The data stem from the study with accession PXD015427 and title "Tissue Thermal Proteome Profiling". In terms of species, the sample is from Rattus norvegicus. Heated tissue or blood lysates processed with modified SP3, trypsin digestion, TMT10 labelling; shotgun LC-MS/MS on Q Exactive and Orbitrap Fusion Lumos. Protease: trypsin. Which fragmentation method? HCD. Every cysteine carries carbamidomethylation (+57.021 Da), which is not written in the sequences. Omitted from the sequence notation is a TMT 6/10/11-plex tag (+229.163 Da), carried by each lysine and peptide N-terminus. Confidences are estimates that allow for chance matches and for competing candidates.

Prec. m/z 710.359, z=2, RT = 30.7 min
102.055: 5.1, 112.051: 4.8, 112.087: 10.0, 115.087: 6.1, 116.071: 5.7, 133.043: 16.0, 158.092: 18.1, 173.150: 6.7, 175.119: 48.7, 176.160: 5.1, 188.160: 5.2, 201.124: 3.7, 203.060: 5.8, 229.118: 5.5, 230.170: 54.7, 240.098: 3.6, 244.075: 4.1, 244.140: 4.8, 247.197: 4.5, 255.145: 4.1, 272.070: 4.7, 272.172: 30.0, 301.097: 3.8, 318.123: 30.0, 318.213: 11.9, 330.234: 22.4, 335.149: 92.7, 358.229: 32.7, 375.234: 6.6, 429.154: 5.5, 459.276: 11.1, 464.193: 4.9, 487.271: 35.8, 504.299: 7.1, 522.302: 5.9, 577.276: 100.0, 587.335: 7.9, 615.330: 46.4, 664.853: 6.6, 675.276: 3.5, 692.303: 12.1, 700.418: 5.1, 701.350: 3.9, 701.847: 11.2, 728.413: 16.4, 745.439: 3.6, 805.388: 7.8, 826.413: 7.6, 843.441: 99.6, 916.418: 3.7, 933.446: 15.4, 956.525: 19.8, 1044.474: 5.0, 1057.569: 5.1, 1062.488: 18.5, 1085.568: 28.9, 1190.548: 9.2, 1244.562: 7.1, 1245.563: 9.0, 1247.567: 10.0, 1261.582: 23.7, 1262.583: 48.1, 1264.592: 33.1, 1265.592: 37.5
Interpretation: QEQIDLECR (confidence 0.99)
Calculated monoisotopic mass: 1418.7027 Da
Bonds covered: 8 of 8
Neutral mass: 1418.703 Da
Fragment assignments:
- 175.119: y1
- 335.149: y2
- 464.193: y3
- 577.276: y4
- 692.303: y5
- 805.388: y6
- 933.446: y7
- 1062.488: y8
- 358.229: b1
- 487.271: b2
- 615.330: b3
- 728.413: b4
- 843.441: b5
- 956.525: b6
- 1085.568: b7
- 158.092: y1-NH3
- 318.123: y2-NH3
- 675.276: y5-NH3
- 916.418: y7-NH3
- 1044.474: y8-H2O
- 826.413: b5-NH3
- 330.234: a1
- 459.276: a2
- 587.335: a3
- 700.418: a4
- 1057.569: a7
- 701.350: precursor-H2O++
- 701.847: precursor-NH3++
- 201.124: int(ID-CO)
- 229.118: int(ID)
- 102.055: immonium E
- 112.087: immonium R-NH3
- 133.043: immonium C(cam)
- 230.170: intact tag